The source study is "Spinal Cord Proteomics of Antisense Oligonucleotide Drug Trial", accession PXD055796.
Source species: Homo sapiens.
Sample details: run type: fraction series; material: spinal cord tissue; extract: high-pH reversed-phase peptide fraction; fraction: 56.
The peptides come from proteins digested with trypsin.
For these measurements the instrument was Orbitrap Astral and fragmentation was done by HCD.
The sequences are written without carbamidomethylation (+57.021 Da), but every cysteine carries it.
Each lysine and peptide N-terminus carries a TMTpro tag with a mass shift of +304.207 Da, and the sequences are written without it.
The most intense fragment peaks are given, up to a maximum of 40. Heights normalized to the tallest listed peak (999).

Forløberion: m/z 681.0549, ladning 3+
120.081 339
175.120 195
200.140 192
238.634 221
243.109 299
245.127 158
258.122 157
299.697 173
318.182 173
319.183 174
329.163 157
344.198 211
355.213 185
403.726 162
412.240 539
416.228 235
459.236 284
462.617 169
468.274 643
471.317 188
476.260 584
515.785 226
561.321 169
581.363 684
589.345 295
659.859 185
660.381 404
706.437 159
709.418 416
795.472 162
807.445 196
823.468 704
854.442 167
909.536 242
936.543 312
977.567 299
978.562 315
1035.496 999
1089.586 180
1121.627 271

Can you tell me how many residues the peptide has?
15 residues.

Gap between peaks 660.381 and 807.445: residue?
Gap of 147.064 observed, consistent with residue mass 147.068 for phenylalanine (F).

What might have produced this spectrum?
YIQNLQGLFALPFGR
Conf.: high

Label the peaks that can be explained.
120.08 = immonium F; 175.12 = y1; 238.63 = y4++; 243.11 = int(QN); 245.13 = int(PF); 318.18 = int(GLF); 459.24 = y4-NH3; 468.27 = b1; 476.26 = y4; 581.36 = b2; 589.35 = y5; 660.38 = y6; 709.42 = b3; 795.47 = a4; 807.45 = y7; 823.47 = b4; 936.54 = b5; 977.57 = y9; 978.56 = y9 13C; 1121.63 = b7

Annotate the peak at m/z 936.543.
The peak at m/z 936.543 is the ion b5, which here means the first 5 residues (YIQNL), charge 1+.

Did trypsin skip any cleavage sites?
No, none.